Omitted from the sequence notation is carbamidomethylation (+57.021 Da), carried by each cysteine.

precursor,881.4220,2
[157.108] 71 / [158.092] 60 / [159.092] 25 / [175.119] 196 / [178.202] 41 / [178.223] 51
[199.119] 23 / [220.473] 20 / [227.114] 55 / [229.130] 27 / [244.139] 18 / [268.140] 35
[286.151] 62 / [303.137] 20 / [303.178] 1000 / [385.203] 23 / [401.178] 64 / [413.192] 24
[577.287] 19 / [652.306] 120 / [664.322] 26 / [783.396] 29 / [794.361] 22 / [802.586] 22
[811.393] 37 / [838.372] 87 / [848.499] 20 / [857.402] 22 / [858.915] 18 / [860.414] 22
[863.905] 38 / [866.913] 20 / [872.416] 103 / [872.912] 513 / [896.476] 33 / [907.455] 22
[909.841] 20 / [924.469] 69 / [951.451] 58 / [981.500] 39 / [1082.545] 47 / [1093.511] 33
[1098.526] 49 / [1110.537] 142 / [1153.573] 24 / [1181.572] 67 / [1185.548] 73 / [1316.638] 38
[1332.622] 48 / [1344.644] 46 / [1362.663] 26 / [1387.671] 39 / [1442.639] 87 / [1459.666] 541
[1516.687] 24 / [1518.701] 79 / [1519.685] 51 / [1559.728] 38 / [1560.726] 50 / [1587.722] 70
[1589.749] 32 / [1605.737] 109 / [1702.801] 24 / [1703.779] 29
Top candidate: RSWFSFLGEAYDGAR
Confidence: very strong
Modified residues: none
Monoisotopic mass: 1760.8271 Da
Mass error: +1.3 ppm
Share of listed intensity explained: 88%
Backbone bonds with an ion: 14 of 14
Order taken from the database: none
Peak annotations: y1-H2O = 157.108; y1-NH3 = 158.092; imm. W = 159.092; y1 = 175.119; b2-NH3 = 227.114; y2-NH3 = 229.130; b2 = 244.139; y3-NH3 = 286.151; y3 = 303.178; y4-NH3 = 401.178; b3-NH3 = 413.192; b4 = 577.287; y6 = 652.306; b5 = 664.322; a6 = 783.396; b14^2 = 794.361; b6 = 811.393; y8 = 838.372; prec-H2O^2 = 872.416; prec-NH3^2 = 872.912; a7 = 896.476; b7-NH3 = 907.455; b7 = 924.469; y9 = 951.451; b8 = 981.500; a9 = 1082.545; b9-NH3 = 1093.511; y10 = 1098.526; b9 = 1110.537; a10 = 1153.573; b10 = 1181.572; y11 = 1185.548; a11 = 1316.638; y12 = 1332.622; b11 = 1344.644; b12-NH3 = 1442.639; b12 = 1459.666; b13 = 1516.687; y13 = 1518.701; a14 = 1559.728; a14 iso1 = 1560.726; b14 = 1587.722; y14 = 1605.737

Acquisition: The specimen is from Macaca mulatta. Experimental condition: material: depleted plasma; health: cortical injury of primary motor cortex; time: 14 days after injury (before second infusion). Proteolysis: trypsin. Fragmentation by HCD; spectra measured on Orbitrap Fusion Lumos.